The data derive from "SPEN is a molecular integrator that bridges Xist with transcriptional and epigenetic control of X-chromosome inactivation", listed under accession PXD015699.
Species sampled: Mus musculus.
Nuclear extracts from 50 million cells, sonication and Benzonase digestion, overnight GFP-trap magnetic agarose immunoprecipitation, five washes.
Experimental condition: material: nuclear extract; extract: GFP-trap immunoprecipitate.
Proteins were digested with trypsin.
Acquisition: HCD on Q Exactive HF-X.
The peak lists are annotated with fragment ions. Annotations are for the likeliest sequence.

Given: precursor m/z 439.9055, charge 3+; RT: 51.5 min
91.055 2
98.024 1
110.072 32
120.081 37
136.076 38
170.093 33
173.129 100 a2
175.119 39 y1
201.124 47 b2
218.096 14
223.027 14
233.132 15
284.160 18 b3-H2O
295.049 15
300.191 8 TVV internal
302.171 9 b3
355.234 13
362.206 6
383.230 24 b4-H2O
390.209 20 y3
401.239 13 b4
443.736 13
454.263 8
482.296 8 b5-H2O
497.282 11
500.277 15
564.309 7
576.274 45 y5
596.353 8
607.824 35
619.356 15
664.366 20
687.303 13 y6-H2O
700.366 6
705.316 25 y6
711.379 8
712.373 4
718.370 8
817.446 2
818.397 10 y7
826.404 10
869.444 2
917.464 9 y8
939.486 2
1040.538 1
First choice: SITVVLEGENTR
Confidence in the match: 99%
Not ruled out: nothing close
Modified residues: none | Chemical formula: C55H96N16O21 | Precursor mass error: +0.8 ppm | Share of listed intensity explained: 49% | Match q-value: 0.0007 | Protein's organism: Mus musculus | Precursor neutral mass: 1316.695 Da | Order taken from the database: S1-I2, G8-E9, N10-T11